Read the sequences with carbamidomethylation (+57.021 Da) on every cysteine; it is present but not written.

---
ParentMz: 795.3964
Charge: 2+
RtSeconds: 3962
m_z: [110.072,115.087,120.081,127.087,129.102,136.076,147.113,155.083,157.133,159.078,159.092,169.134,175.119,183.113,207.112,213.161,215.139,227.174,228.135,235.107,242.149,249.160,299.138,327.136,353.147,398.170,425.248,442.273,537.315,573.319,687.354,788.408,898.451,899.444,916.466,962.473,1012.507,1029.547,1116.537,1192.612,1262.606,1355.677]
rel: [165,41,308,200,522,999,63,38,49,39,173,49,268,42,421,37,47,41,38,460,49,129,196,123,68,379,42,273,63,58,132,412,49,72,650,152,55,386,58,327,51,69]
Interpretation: SFYYIQTNMPVAR
Estimated probability: 99%
Modified residues: none
Molecular formula: C73H108N18O20S
Share of listed intensity explained: 73%
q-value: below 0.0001
Protein match: Uncharacterized protein (DPMN_176338, A0A9D4E9Q6)
Position in protein: 16-28
Species: Dreissena polymorpha
Measured neutral mass: 1588.778 Da
Residues the ladder does not order: S1-F2, P10-A12
Matched peaks:
120.08 immonium F
136.08 immonium Y
175.12 y1
207.11 a2
235.11 b2
242.15 internal IQ
299.14 internal YY-CO
327.14 internal YY
398.17 b3
425.25 y4-NH3
442.27 y4
573.32 y5
687.35 y6
788.41 y7
898.45 y8-H2O
899.44 y8-NH3
916.47 y8
1029.55 y9
1192.61 y10
1355.68 y11

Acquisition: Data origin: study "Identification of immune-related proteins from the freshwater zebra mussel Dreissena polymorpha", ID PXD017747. Origin (species): Dreissena polymorpha. The proteins had been digested by trypsin. The experiment used Q Exactive HF as its mass spectrometer.